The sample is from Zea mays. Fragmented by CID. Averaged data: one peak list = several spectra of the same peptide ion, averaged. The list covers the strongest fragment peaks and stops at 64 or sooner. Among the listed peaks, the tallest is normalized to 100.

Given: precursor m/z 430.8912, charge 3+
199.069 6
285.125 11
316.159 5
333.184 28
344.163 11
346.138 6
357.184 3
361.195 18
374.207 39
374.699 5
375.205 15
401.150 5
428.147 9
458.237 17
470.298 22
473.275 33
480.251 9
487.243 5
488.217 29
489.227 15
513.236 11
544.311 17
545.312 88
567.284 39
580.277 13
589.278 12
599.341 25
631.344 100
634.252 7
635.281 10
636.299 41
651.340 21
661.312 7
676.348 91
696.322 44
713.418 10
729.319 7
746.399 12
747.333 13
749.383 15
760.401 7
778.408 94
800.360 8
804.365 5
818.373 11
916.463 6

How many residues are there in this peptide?
A total of 11 residues.

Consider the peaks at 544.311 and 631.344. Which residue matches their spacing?
For a gap of 87.033, the match is serine (S), with residue mass 87.032.

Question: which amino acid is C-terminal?
The residue is arginine (R).

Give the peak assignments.
y9+++ 344.163; y3-NH3 357.184; y3 374.207; y3 iso1 375.205; y8++ 458.237; y4 473.275; b4 513.236; y5 544.311; y10-H2O++ 580.277; y10++ 589.278; y6 631.344; b6-H2O 729.319; b6 747.333; y7-H2O 760.401; y7 778.408; b7-H2O 800.360; b7 818.373

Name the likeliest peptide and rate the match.
LFDHFSAVAQR (secure, 99%)